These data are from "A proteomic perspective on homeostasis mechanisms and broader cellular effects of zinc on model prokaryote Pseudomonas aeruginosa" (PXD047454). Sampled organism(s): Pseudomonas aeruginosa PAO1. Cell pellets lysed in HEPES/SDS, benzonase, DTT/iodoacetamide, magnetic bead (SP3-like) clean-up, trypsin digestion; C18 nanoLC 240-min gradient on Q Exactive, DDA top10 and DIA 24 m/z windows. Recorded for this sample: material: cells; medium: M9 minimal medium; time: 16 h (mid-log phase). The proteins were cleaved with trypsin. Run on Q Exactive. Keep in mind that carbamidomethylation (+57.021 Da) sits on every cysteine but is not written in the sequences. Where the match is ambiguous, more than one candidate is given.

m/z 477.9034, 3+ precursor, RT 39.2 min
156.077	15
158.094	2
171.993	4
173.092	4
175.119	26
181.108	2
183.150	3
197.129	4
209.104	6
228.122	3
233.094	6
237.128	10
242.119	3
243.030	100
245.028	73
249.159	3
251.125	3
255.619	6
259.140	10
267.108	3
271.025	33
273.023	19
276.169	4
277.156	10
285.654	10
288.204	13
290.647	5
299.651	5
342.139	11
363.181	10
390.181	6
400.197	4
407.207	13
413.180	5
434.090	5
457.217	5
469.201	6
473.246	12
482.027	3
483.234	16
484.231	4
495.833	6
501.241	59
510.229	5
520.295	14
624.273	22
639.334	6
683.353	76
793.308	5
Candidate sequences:
#1 RENTPPIGGPAGEH	0.99
PTMs: none
Elemental formula: C60H94N20O21
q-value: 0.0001
Species: Pseudomonas aeruginosa
Measured neutral mass: 1430.688 Da
Peak labels: 156.077 [y1], 242.119 [b4-H2O++], 251.125 [b4++], 255.619 [y5++], 267.108 [y2-H2O], 290.647 [b5-H2O++], 299.651 [b5++], 342.139 [y3], 400.197 [b3], 413.180 [y4], 473.246 [a4], 483.234 [b4-H2O], 501.241 [b4], 510.229 [y5], 624.273 [y7]